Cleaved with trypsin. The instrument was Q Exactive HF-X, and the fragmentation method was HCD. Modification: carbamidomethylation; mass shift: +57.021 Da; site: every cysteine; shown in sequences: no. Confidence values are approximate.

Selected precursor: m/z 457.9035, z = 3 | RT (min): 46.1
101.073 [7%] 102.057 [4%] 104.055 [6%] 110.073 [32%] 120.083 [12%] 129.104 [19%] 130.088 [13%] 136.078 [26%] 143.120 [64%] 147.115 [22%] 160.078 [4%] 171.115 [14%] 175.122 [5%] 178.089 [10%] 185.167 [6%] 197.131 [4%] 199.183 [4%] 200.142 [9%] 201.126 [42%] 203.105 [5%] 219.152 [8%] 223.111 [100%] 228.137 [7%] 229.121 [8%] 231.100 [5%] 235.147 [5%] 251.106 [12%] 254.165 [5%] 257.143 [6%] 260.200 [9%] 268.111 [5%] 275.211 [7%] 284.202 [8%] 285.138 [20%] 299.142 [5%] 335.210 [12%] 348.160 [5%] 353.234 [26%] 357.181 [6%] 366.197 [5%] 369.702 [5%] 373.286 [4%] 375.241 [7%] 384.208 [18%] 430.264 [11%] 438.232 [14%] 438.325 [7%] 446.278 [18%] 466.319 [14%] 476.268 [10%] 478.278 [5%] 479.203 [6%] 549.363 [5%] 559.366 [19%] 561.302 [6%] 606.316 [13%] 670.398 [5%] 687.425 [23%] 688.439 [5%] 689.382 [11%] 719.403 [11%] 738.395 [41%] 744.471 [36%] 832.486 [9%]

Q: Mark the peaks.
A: {"104.055": "immonium M", "110.073": "immonium H", "120.083": "immonium F", "129.104": "y1-H2O", "130.088": "y1-NH3", "136.078": "immonium Y", "147.115": "y1", "223.111": "a2", "251.106": "b2", "260.200": "y2", "348.160": "int(PYS)", "357.181": "b6-H2O(2+)", "369.702": "y6(2+)", "384.208": "int(VFH)", "438.232": "y7(2+)", "478.278": "y4", "479.203": "int(PYSM)", "561.302": "y9(2+)", "738.395": "y6"}

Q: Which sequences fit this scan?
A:
#1 SYVFHPYSMIK, probability 99%
Likely interfering peptide: RPVITEATMLITDDKK (4+), giving b2 254.165, y2 275.211, b3 353.234, b4 466.319, y5 606.316, y6 719.403, y7 832.486